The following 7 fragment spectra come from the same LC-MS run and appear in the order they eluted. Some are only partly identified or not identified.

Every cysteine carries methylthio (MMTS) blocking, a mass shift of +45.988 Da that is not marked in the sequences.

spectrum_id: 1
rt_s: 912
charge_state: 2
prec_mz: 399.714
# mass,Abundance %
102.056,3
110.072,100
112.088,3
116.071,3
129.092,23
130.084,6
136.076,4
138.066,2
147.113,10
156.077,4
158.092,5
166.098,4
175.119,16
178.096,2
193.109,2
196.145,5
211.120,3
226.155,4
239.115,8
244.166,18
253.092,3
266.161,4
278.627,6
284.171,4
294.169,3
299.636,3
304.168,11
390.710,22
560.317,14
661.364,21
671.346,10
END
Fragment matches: none
Suggested sequence: none found
Precursor neutral mass: 797.413 Da

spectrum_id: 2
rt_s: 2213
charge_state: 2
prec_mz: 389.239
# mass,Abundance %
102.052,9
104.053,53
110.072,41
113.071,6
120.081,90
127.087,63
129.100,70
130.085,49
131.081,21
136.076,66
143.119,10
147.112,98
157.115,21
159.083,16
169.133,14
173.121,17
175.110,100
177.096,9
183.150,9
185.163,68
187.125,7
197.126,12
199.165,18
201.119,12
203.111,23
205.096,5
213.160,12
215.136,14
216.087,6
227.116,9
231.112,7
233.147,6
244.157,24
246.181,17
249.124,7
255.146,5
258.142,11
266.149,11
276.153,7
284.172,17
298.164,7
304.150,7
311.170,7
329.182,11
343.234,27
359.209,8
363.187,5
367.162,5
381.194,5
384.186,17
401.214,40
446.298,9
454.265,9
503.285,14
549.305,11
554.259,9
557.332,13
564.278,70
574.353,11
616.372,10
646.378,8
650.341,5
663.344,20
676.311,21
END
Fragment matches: none
Suggested sequence: no reliable match
Precursor neutral mass: 776.463 Da

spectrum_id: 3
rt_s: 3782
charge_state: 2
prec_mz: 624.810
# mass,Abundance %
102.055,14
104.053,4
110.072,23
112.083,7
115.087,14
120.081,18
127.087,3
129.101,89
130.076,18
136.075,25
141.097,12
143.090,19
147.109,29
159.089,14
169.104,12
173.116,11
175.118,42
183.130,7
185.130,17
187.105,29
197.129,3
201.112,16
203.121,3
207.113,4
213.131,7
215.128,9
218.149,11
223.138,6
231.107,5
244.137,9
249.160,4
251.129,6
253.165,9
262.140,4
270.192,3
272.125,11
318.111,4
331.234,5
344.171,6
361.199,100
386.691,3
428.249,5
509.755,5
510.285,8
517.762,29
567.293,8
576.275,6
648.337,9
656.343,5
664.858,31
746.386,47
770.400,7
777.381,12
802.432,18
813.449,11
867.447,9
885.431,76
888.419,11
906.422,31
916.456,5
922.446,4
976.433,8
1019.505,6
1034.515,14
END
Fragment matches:
| m/z | ion |
|---|---|
| 218.149 | y2 +AK |
| 331.234 | y3 +L |
| 648.337 | y6 +MGE |
| 777.381 | y7 +E |
| 906.422 | y8 +E |
| 1034.515 | y9 +K |
| 517.762 | y9++ |
| 567.293 | y10++ +V |
| 129.101 | y1-H2O |
| 888.419 | y8-H2O |
| 187.105 | a2 |
| 102.055 | immonium E |
| 104.053 | immonium M |
Suggested sequence: DVKEEMGELAK
Confidence: high, 95%
Runners-up: none found
Formula: C52H89N13O20S
Backbone bonds with an ion: 7 of 10
Protein: Myosin tail domain-containing protein (A0A8V1APT6)
Species: Gallus gallus
Precursor neutral mass: 1247.605 Da

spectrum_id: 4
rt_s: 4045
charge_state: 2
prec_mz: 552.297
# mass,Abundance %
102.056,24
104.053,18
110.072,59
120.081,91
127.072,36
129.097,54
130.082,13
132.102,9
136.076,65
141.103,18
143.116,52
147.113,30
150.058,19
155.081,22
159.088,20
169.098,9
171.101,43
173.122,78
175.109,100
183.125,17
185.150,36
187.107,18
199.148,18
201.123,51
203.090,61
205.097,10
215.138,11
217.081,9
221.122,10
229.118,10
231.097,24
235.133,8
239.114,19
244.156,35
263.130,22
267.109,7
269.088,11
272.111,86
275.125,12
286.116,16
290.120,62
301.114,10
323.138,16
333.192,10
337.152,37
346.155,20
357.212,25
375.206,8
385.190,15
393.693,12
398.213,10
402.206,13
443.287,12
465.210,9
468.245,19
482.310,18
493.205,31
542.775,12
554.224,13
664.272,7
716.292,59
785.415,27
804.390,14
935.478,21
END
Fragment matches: none
Suggested sequence: no peptide assigned
Precursor neutral mass: 1102.579 Da

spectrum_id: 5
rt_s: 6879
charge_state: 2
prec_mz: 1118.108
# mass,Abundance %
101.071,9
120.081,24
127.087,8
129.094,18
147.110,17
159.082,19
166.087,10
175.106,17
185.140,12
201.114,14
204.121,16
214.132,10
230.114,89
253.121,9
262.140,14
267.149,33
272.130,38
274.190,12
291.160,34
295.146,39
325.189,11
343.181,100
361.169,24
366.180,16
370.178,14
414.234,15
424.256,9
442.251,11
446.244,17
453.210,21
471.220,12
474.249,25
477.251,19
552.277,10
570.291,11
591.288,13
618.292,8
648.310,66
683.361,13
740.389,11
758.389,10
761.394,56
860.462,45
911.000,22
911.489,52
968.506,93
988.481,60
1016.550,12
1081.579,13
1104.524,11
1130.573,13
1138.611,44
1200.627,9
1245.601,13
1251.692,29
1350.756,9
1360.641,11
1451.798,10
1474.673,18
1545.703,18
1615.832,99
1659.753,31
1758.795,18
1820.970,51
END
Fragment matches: none
Suggested sequence: unknown
Precursor neutral mass: 2234.201 Da
Part of the spectrum fits: AMSALVNANDDNGVVLGNWSGK/2 at m/z 1116.54, with y5 591.288, y6 648.310, b8 758.389, y7 761.394, y8 860.462, y10 1016.550, y13 1360.641

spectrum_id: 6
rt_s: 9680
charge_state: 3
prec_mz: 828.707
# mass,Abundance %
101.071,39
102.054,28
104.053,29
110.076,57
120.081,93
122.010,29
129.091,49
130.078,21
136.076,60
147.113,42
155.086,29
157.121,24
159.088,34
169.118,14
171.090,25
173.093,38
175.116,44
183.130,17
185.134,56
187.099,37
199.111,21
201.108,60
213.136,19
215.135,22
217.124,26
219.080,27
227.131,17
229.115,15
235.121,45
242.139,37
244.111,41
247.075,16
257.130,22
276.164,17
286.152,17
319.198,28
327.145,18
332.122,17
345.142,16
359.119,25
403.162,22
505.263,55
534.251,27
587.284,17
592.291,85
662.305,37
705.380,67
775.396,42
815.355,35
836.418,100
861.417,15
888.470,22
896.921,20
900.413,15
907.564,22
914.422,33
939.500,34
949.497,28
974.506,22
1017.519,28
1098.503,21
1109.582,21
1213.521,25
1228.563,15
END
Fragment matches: none
Suggested sequence: no confident match
Precursor neutral mass: 2483.099 Da
Part of the spectrum fits: AEGSDVANAVLDGADCIMLSGETAK/3 at m/z 828.37, with y1 147.113, y3 319.198, b4 345.142, y5 505.263, y6 592.291, y7 705.380, b9 815.355, y8 836.418, b10 914.422, y9 949.497, y10 1098.503, y11 1213.521

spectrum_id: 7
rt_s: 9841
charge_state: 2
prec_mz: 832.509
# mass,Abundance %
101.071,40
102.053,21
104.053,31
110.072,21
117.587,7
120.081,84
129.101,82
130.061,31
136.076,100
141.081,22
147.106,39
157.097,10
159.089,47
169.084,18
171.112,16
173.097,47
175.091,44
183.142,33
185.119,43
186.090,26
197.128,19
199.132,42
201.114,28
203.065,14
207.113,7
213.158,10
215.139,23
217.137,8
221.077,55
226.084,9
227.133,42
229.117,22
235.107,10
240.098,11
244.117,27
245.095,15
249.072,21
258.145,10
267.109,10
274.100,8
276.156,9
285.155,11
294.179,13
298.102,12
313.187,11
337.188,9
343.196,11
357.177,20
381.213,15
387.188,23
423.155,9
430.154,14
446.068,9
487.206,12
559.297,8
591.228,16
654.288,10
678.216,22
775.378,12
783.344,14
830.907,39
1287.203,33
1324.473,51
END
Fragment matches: none
Suggested sequence: no confident match
Precursor neutral mass: 1663.003 Da

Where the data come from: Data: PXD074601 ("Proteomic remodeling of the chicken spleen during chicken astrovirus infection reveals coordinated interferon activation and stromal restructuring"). The material is from Gallus gallus. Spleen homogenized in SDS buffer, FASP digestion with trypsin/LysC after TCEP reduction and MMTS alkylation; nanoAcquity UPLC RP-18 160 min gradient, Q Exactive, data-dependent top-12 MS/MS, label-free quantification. The sample: strain: specific-pathogen-free White Leghorn; material: spleen; time: 4 days post-infection. Proteolysis was carried out with trypsin. The spectra were recorded on Q Exactive.